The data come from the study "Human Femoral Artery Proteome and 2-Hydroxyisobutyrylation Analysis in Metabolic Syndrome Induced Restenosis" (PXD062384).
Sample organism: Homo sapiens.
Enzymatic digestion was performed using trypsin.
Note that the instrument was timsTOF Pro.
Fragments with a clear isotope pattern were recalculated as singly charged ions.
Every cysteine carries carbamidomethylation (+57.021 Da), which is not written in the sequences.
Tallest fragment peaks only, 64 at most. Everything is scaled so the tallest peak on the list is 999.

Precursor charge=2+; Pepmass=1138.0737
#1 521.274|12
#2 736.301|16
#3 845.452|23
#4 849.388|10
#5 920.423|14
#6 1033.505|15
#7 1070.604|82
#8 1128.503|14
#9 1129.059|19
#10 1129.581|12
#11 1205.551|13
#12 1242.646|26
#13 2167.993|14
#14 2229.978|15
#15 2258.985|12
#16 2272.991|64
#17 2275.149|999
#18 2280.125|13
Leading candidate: AVEFECLALGDPKPQVTWSK
Confidence in the match: 0.90
Modified residues: only the fixed ones | Chemical formula: C103H159N25O31S | Mass error: -1.1 ppm | Species: Homo sapiens | Precursor neutral mass: 2274.133 Da | Termini: one end was not made by the enzyme | Order not shown by the fragments: A1-C6, G10-D11, P12-K13, P14-V16, T17-K20
Ion assignments: 521.274 [y4]; 736.301 [b6]; 845.452 [y7]; 849.388 [b7]; 920.423 [b8]; 1033.505 [b9]; 1070.604 [y9]; 1129.059 [p-18^2]; 1129.581 [p-17^2]; 1205.551 [b11]; 1242.646 [y11]; 2275.149 [p]